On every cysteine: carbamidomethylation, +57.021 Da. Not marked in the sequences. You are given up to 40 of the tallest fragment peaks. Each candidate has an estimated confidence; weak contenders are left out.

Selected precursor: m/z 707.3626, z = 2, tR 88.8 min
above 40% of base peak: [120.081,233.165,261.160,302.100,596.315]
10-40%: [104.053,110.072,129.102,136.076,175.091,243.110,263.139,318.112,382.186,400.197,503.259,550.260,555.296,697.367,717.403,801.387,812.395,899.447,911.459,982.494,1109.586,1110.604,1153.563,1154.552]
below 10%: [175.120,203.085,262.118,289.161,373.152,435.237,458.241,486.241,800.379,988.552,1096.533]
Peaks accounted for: 110.072 = immonium H; 120.081 = immonium F; 233.165 = a_2; 243.110 = int(GNA); 261.160 = b_2; 263.139 = y_2; 382.186 = y_3-18; 400.197 = y_3; 435.237 = int(TPVH); 486.241 = b_5-17; 503.259 = b_5; 596.315 = y_5; 697.367 = y_6; 800.379 = b_8-18; 801.387 = b_8-17; 812.395 = y_7; 911.459 = y_8; 982.494 = y_9; 1096.533 = y_10; 1153.563 = y_11
Leading candidate: FLGNAVDTPVHPF, 99%
Modified residues: none
Monoisotopic mass: 1412.7089 Da
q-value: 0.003
Protein match: Phosphoglycerate kinase (pgk, A0A3Q8C902)
Species: Liquorilactobacillus hordei
Observed mass: 1412.711 Da
Order not shown by the fragments: F1-L2, P9-V10, P12-F13

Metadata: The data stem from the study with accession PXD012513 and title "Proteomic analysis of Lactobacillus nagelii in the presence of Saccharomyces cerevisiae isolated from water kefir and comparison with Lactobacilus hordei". The sample: organism: Liquorilactobacillus hordei; strain: TMW 1.1822; material: whole culture cells; treatment: none (single culture); time: 10 hour; medium: water kefir medium. For digestion, trypsin was used. How were the spectra acquired? On Q Exactive HF, using HCD.